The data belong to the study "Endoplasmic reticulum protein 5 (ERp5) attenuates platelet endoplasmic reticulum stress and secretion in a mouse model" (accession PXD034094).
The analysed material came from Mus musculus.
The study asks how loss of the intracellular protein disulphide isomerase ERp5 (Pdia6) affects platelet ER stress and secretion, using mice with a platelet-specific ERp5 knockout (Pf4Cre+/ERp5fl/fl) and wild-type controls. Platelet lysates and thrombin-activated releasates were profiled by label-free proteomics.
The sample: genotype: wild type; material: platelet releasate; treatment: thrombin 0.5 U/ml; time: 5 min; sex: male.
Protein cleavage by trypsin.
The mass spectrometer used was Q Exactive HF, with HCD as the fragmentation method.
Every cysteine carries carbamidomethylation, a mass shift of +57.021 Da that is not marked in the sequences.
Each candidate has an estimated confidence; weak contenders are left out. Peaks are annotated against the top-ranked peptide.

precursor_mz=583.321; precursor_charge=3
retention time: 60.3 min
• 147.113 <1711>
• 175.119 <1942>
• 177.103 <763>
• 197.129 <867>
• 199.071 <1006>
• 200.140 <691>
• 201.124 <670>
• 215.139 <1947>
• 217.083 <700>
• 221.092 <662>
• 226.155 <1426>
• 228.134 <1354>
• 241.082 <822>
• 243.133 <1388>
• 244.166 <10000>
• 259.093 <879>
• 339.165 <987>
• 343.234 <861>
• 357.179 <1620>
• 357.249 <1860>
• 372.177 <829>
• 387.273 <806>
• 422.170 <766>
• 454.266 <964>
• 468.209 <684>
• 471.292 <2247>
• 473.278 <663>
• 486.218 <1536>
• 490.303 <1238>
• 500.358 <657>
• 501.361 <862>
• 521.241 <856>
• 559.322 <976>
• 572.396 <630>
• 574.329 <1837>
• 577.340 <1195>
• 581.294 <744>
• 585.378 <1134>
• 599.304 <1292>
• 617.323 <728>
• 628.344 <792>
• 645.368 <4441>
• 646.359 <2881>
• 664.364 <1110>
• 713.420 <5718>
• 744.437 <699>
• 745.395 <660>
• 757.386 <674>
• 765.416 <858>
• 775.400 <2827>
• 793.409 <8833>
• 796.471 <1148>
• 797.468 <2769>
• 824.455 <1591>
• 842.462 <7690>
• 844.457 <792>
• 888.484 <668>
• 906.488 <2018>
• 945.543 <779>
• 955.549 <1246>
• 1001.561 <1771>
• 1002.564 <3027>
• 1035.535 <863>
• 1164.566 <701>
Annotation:
| m/z | ion |
|---|---|
| 147.113 | y1 +K |
| 244.166 | y2 +P |
| 357.249 | y3 +L |
| 471.292 | y4 +N |
| 713.420 | y6 +EL |
| 842.462 | y7 +E |
| 955.549 | y8 +I |
| 343.234 | b3 +KTL |
| 490.303 | b4 +F |
| 577.340 | b5 +S |
| 664.364 | b6 +S |
| 793.409 | b7 +Q(deam) |
| 906.488 | b8 +I |
| 1035.535 | b9 +E |
| 226.155 | y2-H2O |
| 454.266 | y4-NH3 |
| 824.455 | y7-H2O |
| 473.278 | b4-NH3 |
| 559.322 | b5-H2O |
| 646.359 | b6-H2O |
| 775.400 | b7-H2O |
| 888.484 | b8-H2O |
| 765.416 | a7 |
| 197.129 | int. TL-H2O |
| 199.071 | int. SQ(deam)-H2O |
| 200.140 | int. LN-CO |
| 215.139 | int. TL |
| 217.083 | int. SQ(deam) |
| 228.134 | int. LN |
| 241.082 | int. EE-H2O |
| 243.133 | int. Q(deam)I |
| 259.093 | int. EE |
| 339.165 | int. ELN-H2O |
| 357.179 | int. ELN |
| 372.177 | int. Q(deam)IE |
| 486.218 | int. EELN |
Best candidate: KTLFSSQ(deam)IEELNLPK
Confidence in the match: confident, 99%
Other possibilities: none found
Formula: C79H130N18O26 | Theoretical neutral mass: 1746.9404 Da | Bond coverage: 11 of 14 | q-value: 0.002 | Organism: Mus musculus | Measured neutral mass: 1746.941 Da | Order not fixed by the main ion series: K1-L3, E10-L11